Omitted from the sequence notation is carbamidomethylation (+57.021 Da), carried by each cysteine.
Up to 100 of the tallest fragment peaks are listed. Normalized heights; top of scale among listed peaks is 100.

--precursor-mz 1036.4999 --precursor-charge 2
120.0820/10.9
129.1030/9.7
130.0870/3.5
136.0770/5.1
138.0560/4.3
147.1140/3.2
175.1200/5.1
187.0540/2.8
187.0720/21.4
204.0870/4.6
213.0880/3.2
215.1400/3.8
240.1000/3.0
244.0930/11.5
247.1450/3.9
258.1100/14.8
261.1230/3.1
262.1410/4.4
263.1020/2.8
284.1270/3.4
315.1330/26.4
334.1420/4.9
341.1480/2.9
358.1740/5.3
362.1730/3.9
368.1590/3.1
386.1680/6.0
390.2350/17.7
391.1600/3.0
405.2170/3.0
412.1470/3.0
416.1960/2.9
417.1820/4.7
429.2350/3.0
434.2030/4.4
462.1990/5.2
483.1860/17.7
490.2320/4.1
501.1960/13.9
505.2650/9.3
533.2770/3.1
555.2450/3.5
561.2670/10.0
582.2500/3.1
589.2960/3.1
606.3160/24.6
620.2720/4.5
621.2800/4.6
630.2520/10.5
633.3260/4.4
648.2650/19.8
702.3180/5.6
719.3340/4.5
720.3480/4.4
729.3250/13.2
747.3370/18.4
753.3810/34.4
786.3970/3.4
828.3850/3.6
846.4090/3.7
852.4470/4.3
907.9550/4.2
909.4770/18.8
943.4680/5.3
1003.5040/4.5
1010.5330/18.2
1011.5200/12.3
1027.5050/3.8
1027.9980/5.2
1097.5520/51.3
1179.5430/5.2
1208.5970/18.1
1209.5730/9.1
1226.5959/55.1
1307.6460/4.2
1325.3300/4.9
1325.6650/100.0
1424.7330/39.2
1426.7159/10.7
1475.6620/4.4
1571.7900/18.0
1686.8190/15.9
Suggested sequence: GEAGADFVVESTGVFTDKDK [high]
Elemental formula: C90H138N22O34 | Error: +5.1 ppm | Bonds covered: 18 of 19 | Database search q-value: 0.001 | Termini: one end was not made by the enzyme | Stretches of unproven order: G1-E2
Annotated peaks: 147.1140 [y1 +K], 262.1410 [y2 +D], 390.2350 [y3 +K], 505.2650 [y4 +D], 606.3160 [y5 +T], 753.3810 [y6 +F], 852.4470 [y7 +V], 909.4770 [y8 +G], 1010.5330 [y9 +T], 1097.5520 [y10 +S], 1226.5959 [y11 +E], 1325.6650 [y12 +V], 1424.7330 [y13 +V], 1571.7900 [y14 +F], 786.3970 [y14++], 1686.8190 [y15 +D], 907.9550 [y17++ +GA], 943.4680 [y18++ +A], 187.0720 [b2 +GE], 258.1100 [b3 +A], 315.1330 [b4 +G], 386.1680 [b5 +A], 501.1960 [b6 +D], 648.2650 [b7 +F], 747.3370 [b8 +V], 846.4090 [b9 +V], 129.1030 [y1-H2O], 130.0870 [y1-NH3], 1208.5970 [y11-H2O], 1209.5730 [y11-NH3], 1307.6460 [y12-H2O], 240.1000 [b3-H2O], 368.1590 [b5-H2O], 483.1860 [b6-H2O], 630.2520 [b7-H2O], 729.3250 [b8-H2O], 828.3850 [b9-H2O], 358.1740 [a5], 620.2720 [a7], 1027.5050 [parent-H2O++], 1027.9980 [parent-NH3++], 244.0930 [internal GAD], 247.1450 [internal FV], 263.1020 [internal DF], 334.1420 [internal ADF], 362.1730 [internal DFV], 391.1600 [internal GADF], 405.2170 [internal TGVF], 120.0820 [imm F]

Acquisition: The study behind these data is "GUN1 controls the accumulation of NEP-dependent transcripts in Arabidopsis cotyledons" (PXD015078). Species: Arabidopsis thaliana. Sample details: strain: Col-0; genotype: wild type; material: seedlings (cotyledons); treatment: lincomycin; time: 6 days after sowing; extract: soluble protein fraction. Digested with trypsin. The instrument was Q Exactive.